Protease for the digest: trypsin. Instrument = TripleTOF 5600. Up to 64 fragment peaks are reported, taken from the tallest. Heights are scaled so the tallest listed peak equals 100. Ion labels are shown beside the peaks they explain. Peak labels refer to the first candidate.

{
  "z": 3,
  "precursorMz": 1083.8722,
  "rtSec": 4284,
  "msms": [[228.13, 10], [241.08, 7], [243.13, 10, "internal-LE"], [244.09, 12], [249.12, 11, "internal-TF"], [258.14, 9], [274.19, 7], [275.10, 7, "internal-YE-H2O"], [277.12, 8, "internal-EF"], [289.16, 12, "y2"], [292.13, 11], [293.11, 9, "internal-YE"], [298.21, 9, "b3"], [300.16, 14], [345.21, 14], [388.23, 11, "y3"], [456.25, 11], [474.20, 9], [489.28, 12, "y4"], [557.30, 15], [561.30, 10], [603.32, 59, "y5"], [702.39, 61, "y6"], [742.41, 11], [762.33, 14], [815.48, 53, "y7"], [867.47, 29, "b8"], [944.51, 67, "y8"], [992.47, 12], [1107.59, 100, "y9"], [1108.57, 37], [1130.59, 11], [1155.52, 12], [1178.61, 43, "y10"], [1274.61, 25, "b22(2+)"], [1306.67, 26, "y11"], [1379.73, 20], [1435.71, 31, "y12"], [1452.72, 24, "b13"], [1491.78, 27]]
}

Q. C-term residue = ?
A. Arginine, R.

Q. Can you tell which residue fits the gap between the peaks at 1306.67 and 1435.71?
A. Delta = 129.04; match: glutamate (E) (residue mass 129.04).

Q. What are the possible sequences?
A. IALEFVGHPQC(+57.02)TVNTFEQAYEIVNTVNR, 0.99